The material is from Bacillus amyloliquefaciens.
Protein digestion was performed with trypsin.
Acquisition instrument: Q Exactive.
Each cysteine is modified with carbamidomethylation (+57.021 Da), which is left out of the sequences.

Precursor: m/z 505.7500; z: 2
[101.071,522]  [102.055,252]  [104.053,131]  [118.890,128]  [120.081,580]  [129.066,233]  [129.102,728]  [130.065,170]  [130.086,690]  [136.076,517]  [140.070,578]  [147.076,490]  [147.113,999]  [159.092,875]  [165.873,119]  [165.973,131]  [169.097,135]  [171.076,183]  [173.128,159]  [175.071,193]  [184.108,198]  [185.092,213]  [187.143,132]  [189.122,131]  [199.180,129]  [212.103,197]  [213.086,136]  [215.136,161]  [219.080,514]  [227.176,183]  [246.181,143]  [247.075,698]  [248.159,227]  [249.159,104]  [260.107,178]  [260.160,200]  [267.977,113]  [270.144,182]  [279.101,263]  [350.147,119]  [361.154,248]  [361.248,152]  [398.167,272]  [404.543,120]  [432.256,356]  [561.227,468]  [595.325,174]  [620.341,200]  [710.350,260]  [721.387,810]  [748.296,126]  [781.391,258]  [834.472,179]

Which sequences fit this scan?
QTADYWVK
Probability: 0.99
Lower-ranked matches: none in contention

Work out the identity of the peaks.
101.071 is a(1), 129.102 is y(1)-H2O, 130.086 is y(1)-NH3, 136.076 is Y immonium, 147.113 is y(1), 159.092 is W immonium, 212.103 is b(2)-H2O, 213.086 is b(2)-NH3, 246.181 is y(2), 398.167 is b(4)-H2O, 432.256 is y(3), 561.227 is b(5)-H2O, 595.325 is y(4), 710.350 is y(5), 748.296 is b(6)-NH3, 781.391 is y(6)

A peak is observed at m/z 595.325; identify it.
m/z 595.325 is identified as y(4), representing the last 4 residues (YWVK), charge 1+.

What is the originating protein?
Lytic polysaccharide monooxygenase (PV946_14480, A0AAP3YG35), residues 100 to 107.

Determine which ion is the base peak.
The identity of the m/z 147.113 peak is y(1): the last residue (K), charge 1+.

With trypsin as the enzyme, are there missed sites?
None present.